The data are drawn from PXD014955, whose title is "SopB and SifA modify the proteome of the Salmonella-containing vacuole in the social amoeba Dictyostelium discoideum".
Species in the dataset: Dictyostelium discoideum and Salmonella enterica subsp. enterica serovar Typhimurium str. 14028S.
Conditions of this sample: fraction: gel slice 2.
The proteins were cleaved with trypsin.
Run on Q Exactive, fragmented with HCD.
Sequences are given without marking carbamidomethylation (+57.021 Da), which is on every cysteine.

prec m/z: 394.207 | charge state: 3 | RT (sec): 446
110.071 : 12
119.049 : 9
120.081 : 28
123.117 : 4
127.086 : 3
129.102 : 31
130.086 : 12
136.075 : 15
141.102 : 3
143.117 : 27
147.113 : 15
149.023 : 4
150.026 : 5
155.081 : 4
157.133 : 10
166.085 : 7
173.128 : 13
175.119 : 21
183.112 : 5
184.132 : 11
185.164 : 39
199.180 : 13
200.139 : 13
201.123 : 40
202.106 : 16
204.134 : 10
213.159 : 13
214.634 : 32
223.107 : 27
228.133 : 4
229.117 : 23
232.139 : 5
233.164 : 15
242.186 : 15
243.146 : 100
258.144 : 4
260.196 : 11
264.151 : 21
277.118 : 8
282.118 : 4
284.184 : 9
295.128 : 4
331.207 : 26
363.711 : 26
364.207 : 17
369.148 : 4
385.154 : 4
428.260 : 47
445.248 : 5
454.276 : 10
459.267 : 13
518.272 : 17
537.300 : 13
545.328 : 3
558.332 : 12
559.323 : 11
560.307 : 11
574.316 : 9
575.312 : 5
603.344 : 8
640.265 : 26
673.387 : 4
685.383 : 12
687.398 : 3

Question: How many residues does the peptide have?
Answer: 12 residues long.

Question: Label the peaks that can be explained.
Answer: imm H (110.071), y1 (175.119), y4++ (214.634), b3 (282.118), y3 (331.207), b4 (369.148), y4 (428.260), b7 (640.265)

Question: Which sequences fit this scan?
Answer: {"SGHSVGDIPGVR": "98%"}

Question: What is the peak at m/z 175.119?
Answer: The ion y1 accounts for m/z 175.119: the last residue (R), charge 1+.

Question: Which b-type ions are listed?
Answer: b3, b4 and b7.

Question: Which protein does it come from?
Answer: Small ribosomal subunit protein uS12 (rps23, Q55A19, Dictyostelium discoideum), residues 108 to 119.

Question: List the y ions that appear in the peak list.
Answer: y1, y3 and y4.